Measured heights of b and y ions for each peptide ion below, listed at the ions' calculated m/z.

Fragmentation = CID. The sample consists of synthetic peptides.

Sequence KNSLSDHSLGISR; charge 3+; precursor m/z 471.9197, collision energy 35
- 165.59 (1) "b3++"
- 175.12 (15) "y1"
- 222.13 (1) "b4++"
- 243.15 (15) "b2"
- 262.15 (24) "y2"
- 273.17 (2) "y5++"
- 316.69 (7) "y6++"
- 323.16 (1) "b6++"
- 330.18 (4) "b3"
- 375.24 (41) "y3"
- 385.22 (111) "y7++"
- 391.69 (238) "b7++"
- 432.26 (364) "y4"
- 435.21 (244) "b8++"
- 442.73 (15) "y8++"
- 443.26 (16) "b4"
- 486.25 (35) "y9++"
- 491.75 (55) "b9++"
- 520.26 (36) "b10++"
- 530.29 (7) "b5"
- 542.79 (57) "y10++"
- 545.34 (262) "y5"
- 576.80 (14) "b11++"
- 586.31 (148) "y11++"
- 620.32 (14) "b12++"
- 632.37 (296) "y6"
- 643.33 (1000) "y12++"
- 645.32 (130) "b6"
- 769.43 (20) "y7"
- 782.38 (18) "b7"
- 869.41 (4) "b8"
- 884.46 (9) "y8"
- 971.49 (23) "y9"
- 982.50 (1) "b9"
- 1039.52 (1) "b10"
- 1084.57 (3) "y10"

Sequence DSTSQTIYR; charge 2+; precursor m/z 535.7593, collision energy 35
- 175.12 (181) "y1"
- 203.07 (99) "b2"
- 304.11 (65) "b3"
- 338.18 (1000) "y2"
- 340.69 (43) "y5++"
- 384.21 (34) "y6++"
- 391.15 (101) "b4"
- 434.73 (474) "y7++"
- 451.27 (339) "y3"
- 478.25 (71) "y8++"
- 519.20 (253) "b5"
- 552.31 (864) "y4"
- 620.25 (131) "b6"
- 680.37 (529) "y5"
- 733.34 (262) "b7"
- 767.40 (649) "y6"
- 868.45 (377) "y7"
- 896.40 (128) "b8"
- 955.48 (2) "y8"

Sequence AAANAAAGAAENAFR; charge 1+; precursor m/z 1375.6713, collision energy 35
- 393.22 (21) "y3"
- 470.24 (27) "b6"
- 507.27 (1000) "y4"
- 541.27 (74) "b7"
- 598.29 (212) "b8"
- 636.31 (109) "y5"
- 669.33 (158) "b9"
- 707.35 (233) "y6"
- 740.37 (88) "b10"
- 778.38 (133) "y7"
- 835.41 (429) "y8"
- 869.41 (143) "b11"
- 906.44 (370) "y9"
- 977.48 (543) "y10"
- 983.45 (124) "b12"
- 1048.52 (682) "y11"
- 1054.49 (299) "b13"
- 1162.56 (310) "y12"
- 1201.56 (100) "b14"
- 1233.60 (698) "y13"
- 1304.63 (140) "y14"

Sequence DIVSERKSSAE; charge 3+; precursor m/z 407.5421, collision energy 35
- 148.06 (56) "y1"
- 219.10 (7) "y2"
- 229.12 (866) "b2"
- 261.13 (5) "y5++"
- 306.13 (7) "y3"
- 328.19 (85) "b3"
- 339.18 (24) "y6++"
- 350.68 (13) "b6++"
- 393.16 (119) "y4"
- 415.22 (9) "b4"
- 447.22 (1000) "y8++"
- 458.25 (7) "b8++"
- 501.76 (27) "b9++"
- 521.26 (12) "y5"
- 537.28 (141) "b10++"
- 544.26 (43) "b5"
- 553.30 (319) "y10++"
- 677.36 (5) "y6"
- 700.36 (3) "b6"
- 806.40 (1) "y7"
- 828.46 (1) "b7"
- 893.43 (1) "y8"
- 992.50 (1) "y9"

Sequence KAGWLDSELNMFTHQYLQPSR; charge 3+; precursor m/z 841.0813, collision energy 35
- 244.13 (22) "y4++"
- 257.16 (14) "b3"
- 262.15 (16) "y2"
- 300.68 (1) "y5++"
- 336.18 (13) "b6++"
- 359.20 (464) "y3"
- 382.21 (43) "y6++"
- 443.24 (126) "b4"
- 444.22 (62) "b8++"
- 446.24 (23) "y7++"
- 487.26 (326) "y4"
- 514.77 (203) "y8++"
- 556.32 (184) "b5"
- 565.29 (129) "y9++"
- 600.35 (485) "y5"
- 623.30 (113) "b11++"
- 638.83 (122) "y10++"
- 671.35 (343) "b6"
- 696.83 (217) "b12++"
- 704.35 (187) "y11++"
- 747.36 (159) "b13++"
- 758.38 (108) "b7"
- 761.37 (317) "y12++"
- 763.41 (863) "y6"
- 815.89 (299) "b14++"
- 817.91 (413) "y13++"
- 879.92 (593) "b15++"
- 882.43 (236) "y14++"
- 887.43 (217) "b8"
- 891.47 (833) "y7"
- 925.95 (807) "y15++"
- 961.45 (459) "b16++"
- 983.46 (862) "y16++"
- 1000.51 (153) "b9"
- 1017.99 (567) "b17++"
- 1028.53 (519) "y8"
- 1040.00 (543) "y17++"
- 1082.02 (912) "b18++"
- 1114.55 (185) "b10"
- 1129.57 (451) "y9"
- 1130.55 (318) "b19++"
- 1133.04 (318) "y18++"
- 1161.55 (881) "y19++"
- 1174.06 (96) "b20++"
- 1197.07 (1000) "y20++"
- 1245.59 (172) "b11"
- 1276.64 (177) "y10"
- 1392.66 (99) "b12"
- 1407.68 (52) "y11"
- 1493.71 (128) "b13"
- 1521.73 (44) "y12"
- 1630.77 (41) "b14"
- 1634.81 (13) "y13"
- 1758.83 (5) "b15"
- 1763.85 (4) "y14"
- 1921.89 (1) "b16"
- 1965.91 (7) "y16"

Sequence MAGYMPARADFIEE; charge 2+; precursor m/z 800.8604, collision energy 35
- 260.11 (43) "b3"
- 277.10 (83) "y2"
- 390.19 (80) "y3"
- 423.17 (126) "b4"
- 475.22 (4) "b9++"
- 524.26 (24) "y9++"
- 532.74 (13) "b10++"
- 537.26 (57) "y4"
- 554.21 (263) "b5"
- 589.78 (14) "y10++"
- 606.27 (80) "b11++"
- 651.26 (12) "b6"
- 652.28 (37) "y5"
- 662.81 (159) "b12++"
- 671.31 (40) "y11++"
- 699.82 (80) "y12++"
- 722.30 (42) "b7"
- 723.32 (45) "y6"
- 727.33 (488) "b13++"
- 735.34 (41) "y13++"
- 878.40 (66) "b8"
- 879.42 (77) "y7"
- 949.44 (67) "b9"
- 950.46 (48) "y8"
- 1047.51 (1000) "y9"
- 1064.47 (137) "b10"
- 1178.55 (298) "y10"
- 1211.53 (216) "b11"
- 1324.62 (664) "b12"
- 1341.61 (27) "y11"
- 1398.64 (45) "y12"
- 1453.66 (26) "b13"
- 1469.67 (3) "y13"

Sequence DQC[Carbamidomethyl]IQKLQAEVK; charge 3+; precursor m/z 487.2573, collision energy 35
- 147.11 (4) "y1"
- 244.09 (112) "b2"
- 246.18 (58) "y2"
- 344.21 (19) "y6++"
- 375.22 (28) "y3"
- 387.18 (28) "b6++"
- 404.12 (77) "b3"
- 408.25 (70) "y7++"
- 443.73 (54) "b7++"
- 446.26 (159) "y4"
- 472.28 (150) "y8++"
- 507.76 (41) "b8++"
- 517.21 (36) "b4"
- 528.82 (194) "y9++"
- 543.27 (27) "b9++"
- 574.32 (147) "y5"
- 607.80 (55) "b10++"
- 608.84 (1000) "y10++"
- 645.27 (34) "b5"
- 657.33 (9) "b11++"
- 672.87 (4) "y11++"
- 687.40 (41) "y6"
- 773.36 (28) "b6"
- 815.50 (4) "y7"
- 886.45 (11) "b7"
- 943.56 (1) "y8"
- 1014.50 (4) "b8"

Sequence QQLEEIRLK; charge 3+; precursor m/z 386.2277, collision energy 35
- 147.11 (77) "y1"
- 208.65 (20) "y3++"
- 257.12 (38) "b2"
- 260.20 (57) "y2"
- 265.19 (1000) "y4++"
- 329.72 (553) "y5++"
- 370.21 (44) "b3"
- 394.24 (466) "y6++"
- 416.30 (114) "y3"
- 449.24 (33) "b7++"
- 450.78 (696) "y7++"
- 499.25 (37) "b4"
- 505.79 (202) "b8++"
- 514.81 (63) "y8++"
- 529.38 (126) "y4"
- 628.29 (83) "b5"
- 658.42 (87) "y5"
- 741.38 (2) "b6"
- 787.47 (2) "y6"
- 897.48 (1) "b7"

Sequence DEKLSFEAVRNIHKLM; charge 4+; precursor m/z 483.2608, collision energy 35
- 150.06 (30) "y1"
- 187.09 (4) "b3++"
- 196.12 (1) "y3++"
- 214.46 (2) "y5+++"
- 243.63 (6) "b4++"
- 245.08 (105) "b2"
- 252.48 (4) "y6+++"
- 263.14 (43) "y2"
- 264.65 (42) "y4++"
- 287.15 (18) "b5++"
- 304.51 (4) "y7+++"
- 321.19 (23) "y5++"
- 337.54 (83) "y8+++"
- 373.17 (30) "b3"
- 378.22 (7) "y6++"
- 391.24 (102) "y3"
- 392.54 (43) "b10+++"
- 425.20 (99) "b7++"
- 430.55 (18) "b11+++"
- 456.27 (88) "y7++"
- 460.72 (81) "b8++"
- 468.25 (77) "b12+++"
- 486.26 (38) "b4"
- 505.80 (274) "y8++"
- 510.26 (15) "b9++"
- 513.94 (61) "b13+++"
- 528.30 (124) "y4"
- 541.32 (1000) "y9++"
- 556.63 (304) "b14+++"
- 573.29 (255) "b5"
- 588.31 (149) "b10++"
- 594.33 (300) "b15+++"
- 605.67 (749) "y15+++"
- 605.84 (749) "y10++"
- 641.38 (46) "y5"
- 645.33 (119) "b11++"
- 679.37 (261) "y11++"
- 720.36 (153) "b6"
- 722.89 (163) "y12++"
- 755.42 (14) "y6"
- 770.40 (49) "b13++"
- 779.43 (97) "y13++"
- 834.45 (7) "b14++"
- 843.48 (4) "y14++"
- 849.40 (57) "b7"
- 911.52 (3) "y7"
- 920.44 (10) "b8"
- 1010.59 (1) "y8"
- 1019.50 (1) "b9"
- 1081.63 (1) "y9"
- 1175.61 (1) "b10"
- 1289.65 (1) "b11"

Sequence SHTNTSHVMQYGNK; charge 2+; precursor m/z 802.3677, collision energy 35
- 225.10 (47) "b2"
- 261.16 (19) "y2"
- 318.18 (108) "y3"
- 326.15 (107) "b3"
- 440.19 (53) "b4"
- 481.24 (386) "y4"
- 498.22 (15) "b9++"
- 532.25 (4) "y9++"
- 541.24 (86) "b5"
- 562.25 (86) "b10++"
- 582.78 (53) "y10++"
- 609.30 (220) "y5"
- 628.27 (62) "b6"
- 672.29 (139) "b12++"
- 690.32 (1000) "y12++"
- 729.31 (359) "b13++"
- 740.34 (670) "y6"
- 758.85 (118) "y13++"
- 765.33 (183) "b7"
- 839.41 (279) "y7"
- 864.40 (499) "b8"
- 976.47 (294) "y8"
- 995.44 (308) "b9"
- 1063.50 (433) "y9"
- 1123.49 (420) "b10"
- 1164.55 (250) "y10"
- 1278.59 (404) "y11"
- 1286.56 (297) "b11"
- 1343.58 (101) "b12"
- 1379.64 (522) "y12"
- 1457.62 (35) "b13"